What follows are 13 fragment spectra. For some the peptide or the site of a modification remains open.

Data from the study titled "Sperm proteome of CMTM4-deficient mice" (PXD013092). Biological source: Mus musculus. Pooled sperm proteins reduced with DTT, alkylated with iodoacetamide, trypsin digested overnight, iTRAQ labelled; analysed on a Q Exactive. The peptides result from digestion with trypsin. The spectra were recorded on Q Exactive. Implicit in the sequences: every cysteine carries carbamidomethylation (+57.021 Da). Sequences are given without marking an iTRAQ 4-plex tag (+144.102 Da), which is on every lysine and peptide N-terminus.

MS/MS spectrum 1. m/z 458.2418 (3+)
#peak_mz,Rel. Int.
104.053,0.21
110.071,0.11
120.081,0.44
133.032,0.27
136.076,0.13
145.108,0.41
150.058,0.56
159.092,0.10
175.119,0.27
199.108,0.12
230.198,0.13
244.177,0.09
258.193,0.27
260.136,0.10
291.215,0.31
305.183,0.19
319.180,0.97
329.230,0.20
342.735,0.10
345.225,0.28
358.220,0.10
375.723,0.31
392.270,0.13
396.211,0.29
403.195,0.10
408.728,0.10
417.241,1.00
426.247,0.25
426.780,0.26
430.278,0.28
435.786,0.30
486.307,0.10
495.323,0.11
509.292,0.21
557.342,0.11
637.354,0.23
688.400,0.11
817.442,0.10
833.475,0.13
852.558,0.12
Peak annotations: nothing assigned
Ranked matches: not identified

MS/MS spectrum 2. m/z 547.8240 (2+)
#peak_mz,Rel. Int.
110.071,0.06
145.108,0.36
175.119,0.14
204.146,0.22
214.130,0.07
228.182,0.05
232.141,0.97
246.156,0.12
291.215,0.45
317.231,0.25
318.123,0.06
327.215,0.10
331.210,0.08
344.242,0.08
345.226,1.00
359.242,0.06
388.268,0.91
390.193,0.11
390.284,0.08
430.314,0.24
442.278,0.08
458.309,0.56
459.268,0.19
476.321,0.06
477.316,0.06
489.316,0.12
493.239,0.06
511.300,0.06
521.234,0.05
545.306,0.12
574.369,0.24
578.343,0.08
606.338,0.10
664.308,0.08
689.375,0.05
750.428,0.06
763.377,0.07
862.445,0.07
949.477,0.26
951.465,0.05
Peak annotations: nothing assigned
Ranked matches: none found

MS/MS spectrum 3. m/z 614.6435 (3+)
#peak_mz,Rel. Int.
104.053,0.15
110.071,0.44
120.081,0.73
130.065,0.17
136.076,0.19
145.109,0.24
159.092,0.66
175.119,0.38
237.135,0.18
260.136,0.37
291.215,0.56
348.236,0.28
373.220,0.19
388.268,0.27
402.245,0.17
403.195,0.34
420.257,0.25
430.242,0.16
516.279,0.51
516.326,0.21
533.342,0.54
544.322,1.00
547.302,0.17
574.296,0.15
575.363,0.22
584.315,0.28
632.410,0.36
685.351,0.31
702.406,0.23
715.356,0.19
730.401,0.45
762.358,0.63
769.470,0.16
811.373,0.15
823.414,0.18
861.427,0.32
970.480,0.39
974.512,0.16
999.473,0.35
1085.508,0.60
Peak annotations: nothing assigned
Ranked matches: no peptide assigned

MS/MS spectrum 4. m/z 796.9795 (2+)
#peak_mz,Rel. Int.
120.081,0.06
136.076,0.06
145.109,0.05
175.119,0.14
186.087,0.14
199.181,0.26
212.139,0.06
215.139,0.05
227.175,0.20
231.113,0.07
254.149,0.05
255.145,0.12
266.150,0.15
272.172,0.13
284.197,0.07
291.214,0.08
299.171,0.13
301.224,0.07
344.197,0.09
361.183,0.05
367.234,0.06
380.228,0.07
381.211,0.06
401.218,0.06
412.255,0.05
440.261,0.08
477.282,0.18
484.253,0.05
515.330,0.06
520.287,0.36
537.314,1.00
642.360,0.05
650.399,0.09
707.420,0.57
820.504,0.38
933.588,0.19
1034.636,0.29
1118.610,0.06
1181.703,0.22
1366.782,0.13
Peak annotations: nothing assigned
Ranked matches: not identified

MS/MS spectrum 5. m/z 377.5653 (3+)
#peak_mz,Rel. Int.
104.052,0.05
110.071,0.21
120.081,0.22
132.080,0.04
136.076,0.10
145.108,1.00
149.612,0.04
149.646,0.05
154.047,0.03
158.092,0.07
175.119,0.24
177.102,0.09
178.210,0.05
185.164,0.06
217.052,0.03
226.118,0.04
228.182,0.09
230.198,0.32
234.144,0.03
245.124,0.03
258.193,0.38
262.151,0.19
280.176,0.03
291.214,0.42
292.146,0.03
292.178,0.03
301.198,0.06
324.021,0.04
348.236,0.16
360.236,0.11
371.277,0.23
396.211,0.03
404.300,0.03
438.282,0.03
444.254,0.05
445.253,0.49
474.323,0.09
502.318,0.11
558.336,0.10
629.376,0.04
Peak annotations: nothing assigned
Ranked matches: no confident match

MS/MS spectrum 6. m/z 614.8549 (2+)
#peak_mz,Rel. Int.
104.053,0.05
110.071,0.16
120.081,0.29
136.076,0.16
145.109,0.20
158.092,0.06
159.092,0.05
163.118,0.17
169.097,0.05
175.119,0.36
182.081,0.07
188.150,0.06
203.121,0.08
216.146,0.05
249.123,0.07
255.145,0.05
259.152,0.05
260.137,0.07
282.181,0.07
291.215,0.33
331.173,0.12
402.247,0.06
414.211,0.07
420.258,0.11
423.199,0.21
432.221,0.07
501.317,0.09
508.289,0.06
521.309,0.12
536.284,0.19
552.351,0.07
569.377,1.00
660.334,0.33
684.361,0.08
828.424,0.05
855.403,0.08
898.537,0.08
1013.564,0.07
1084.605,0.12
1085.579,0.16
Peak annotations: nothing assigned
Ranked matches: unknown

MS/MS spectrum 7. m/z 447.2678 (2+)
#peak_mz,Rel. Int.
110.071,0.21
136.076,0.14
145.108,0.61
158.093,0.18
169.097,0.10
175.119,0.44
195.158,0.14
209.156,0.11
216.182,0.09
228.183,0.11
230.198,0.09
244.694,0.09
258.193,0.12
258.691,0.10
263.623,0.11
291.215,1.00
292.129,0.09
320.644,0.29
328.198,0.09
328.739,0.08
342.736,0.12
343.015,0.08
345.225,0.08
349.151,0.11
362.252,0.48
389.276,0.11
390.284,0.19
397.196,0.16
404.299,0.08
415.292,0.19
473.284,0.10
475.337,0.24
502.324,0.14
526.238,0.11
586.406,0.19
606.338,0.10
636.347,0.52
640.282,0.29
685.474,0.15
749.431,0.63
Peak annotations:
175.119	y1 +R
345.225	b2 +SL
606.338	b5 +FGG
158.093	y1-NH3
328.198	y3-NH3
145.108	tag ion
Ranked matches:
1) SLFGGLR [very weak, 30%]
2) LSFGGLR [very weak, 30%]
3) LSAGVFR [very weak, 15%]
4) anything else [very weak, 25%]

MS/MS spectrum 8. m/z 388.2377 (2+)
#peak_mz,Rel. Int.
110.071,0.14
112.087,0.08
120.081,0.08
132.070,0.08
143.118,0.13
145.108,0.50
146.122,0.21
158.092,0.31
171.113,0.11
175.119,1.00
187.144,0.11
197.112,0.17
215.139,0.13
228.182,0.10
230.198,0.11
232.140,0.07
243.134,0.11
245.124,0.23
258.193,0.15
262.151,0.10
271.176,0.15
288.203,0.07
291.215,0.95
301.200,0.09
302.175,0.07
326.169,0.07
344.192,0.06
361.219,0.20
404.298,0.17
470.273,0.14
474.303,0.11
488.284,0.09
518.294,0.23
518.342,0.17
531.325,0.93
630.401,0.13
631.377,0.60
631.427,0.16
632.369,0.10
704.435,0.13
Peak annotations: nothing assigned
Ranked matches: unassigned

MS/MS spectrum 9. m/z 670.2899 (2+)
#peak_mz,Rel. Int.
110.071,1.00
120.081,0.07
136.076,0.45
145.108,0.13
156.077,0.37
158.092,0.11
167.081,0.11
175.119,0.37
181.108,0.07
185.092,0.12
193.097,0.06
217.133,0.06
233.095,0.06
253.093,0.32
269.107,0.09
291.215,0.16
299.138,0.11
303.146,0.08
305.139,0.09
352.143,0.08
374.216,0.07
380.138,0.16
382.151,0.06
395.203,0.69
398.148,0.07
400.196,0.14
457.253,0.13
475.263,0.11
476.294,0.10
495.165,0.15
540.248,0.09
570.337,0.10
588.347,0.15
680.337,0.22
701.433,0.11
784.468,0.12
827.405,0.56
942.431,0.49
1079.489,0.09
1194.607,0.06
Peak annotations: nothing assigned
Ranked matches: unassigned

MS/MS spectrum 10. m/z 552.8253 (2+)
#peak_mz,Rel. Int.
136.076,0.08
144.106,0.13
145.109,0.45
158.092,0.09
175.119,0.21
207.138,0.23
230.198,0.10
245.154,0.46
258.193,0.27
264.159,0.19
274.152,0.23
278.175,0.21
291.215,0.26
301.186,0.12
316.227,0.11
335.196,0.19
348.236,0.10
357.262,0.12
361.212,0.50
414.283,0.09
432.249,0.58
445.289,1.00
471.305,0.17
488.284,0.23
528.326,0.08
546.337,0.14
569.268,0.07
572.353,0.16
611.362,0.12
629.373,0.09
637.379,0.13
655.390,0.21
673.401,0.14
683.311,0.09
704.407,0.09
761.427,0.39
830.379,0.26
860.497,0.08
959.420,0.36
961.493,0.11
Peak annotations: nothing assigned
Ranked matches: not identified

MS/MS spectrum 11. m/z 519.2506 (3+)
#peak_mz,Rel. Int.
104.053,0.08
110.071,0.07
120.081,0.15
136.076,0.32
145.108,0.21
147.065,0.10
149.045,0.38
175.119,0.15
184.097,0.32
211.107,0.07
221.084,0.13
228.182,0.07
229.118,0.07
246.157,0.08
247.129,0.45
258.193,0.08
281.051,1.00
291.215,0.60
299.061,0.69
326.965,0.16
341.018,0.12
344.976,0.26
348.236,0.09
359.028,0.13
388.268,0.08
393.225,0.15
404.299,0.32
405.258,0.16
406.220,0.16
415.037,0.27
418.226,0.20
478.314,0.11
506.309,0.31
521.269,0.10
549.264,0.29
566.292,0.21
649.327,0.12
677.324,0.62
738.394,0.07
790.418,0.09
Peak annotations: nothing assigned
Ranked matches: none found

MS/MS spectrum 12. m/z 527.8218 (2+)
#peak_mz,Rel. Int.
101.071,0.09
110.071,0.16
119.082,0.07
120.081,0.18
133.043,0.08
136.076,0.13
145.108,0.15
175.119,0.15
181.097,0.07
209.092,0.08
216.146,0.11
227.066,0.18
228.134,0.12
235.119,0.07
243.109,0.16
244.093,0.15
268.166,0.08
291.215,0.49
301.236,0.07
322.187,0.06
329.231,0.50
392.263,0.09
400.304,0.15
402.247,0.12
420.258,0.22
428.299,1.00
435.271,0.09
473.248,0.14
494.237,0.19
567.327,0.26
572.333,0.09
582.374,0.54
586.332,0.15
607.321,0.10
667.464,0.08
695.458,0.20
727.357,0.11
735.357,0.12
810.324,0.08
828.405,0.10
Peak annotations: nothing assigned
Ranked matches: none found

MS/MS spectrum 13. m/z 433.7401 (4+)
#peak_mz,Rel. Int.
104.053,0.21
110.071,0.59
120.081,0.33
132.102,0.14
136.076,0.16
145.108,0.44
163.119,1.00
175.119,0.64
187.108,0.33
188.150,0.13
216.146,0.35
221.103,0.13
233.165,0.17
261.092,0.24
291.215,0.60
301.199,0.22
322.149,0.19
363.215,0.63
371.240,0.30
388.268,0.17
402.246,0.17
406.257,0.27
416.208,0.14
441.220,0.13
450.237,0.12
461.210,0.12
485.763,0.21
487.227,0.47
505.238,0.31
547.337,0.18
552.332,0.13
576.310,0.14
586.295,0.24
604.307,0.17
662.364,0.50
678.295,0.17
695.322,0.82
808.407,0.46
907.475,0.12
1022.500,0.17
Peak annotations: nothing assigned
Ranked matches: unassigned